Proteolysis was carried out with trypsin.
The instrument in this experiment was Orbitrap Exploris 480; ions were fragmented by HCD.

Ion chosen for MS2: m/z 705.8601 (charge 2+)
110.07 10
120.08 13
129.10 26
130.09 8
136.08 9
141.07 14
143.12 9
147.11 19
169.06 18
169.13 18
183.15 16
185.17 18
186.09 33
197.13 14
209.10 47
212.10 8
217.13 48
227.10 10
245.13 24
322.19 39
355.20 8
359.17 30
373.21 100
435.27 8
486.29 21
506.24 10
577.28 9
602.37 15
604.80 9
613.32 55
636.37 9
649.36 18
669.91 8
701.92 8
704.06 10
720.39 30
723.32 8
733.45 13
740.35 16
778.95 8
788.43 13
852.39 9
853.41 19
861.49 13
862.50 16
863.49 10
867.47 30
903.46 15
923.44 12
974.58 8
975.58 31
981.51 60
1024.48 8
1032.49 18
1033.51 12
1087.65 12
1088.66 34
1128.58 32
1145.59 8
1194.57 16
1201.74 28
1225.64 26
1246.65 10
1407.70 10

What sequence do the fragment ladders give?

The precursor, m/z 705.8601 with charge state 2+, has neutral mass 1409.706 Da.

y ions, from the C-terminus, starting at water plus a proton (19.018):
y1 147.11: +128.09 = K
y3 373.21: +226.10 = maybe E + P; order not shown
y4 486.29: +113.08 = L/I
y5 649.36: +163.07 = Y
y6 720.39: +71.03 = A
y7 867.47: +147.08 = F
y8 981.51: +114.04 = N
y9 1128.58: +147.07 = F
y10 1225.64: +97.06 = P
From: last y ion; to: whole peptide (MH+); difference: 185.07 = maybe A + N, or G + Q; order not shown

These singly charged ions give only part of the sequence: <gap 185.07>PFNFAYL<gap 226.10>K. L stands for leucine or isoleucine, which have the same mass.

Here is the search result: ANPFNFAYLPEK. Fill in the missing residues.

- AN: calculated 185.080, observed 185.07
- PE: calculated 226.095, observed 226.10
Its calculated mass is 1409.698 Da, and the precursor gives 1409.706.

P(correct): 0.99
What each peak is:
mz,ion
373.21,y3
981.51,y8
613.32,y10^2
186.09,b2
1128.58,y9
720.39,y6
867.47,y7
359.17,internal NPF
1225.64,y10
129.10,y1-18
486.29,y4
147.11,y1
649.36,y5
169.06,b2-17
740.35,internal PFNFAY
120.08,Imm-F
506.24,internal PFNF
577.28,internal PFNFA
604.80,y10-17^2
136.08,Imm-Y
355.20,y3-18
130.09,y1-17
Probable co-eluting peptide: AHLLLEALPYIR (2+, m/z 704.92): b2 209.10, b3 322.19, b4 435.27, y7 861.49, y8 974.58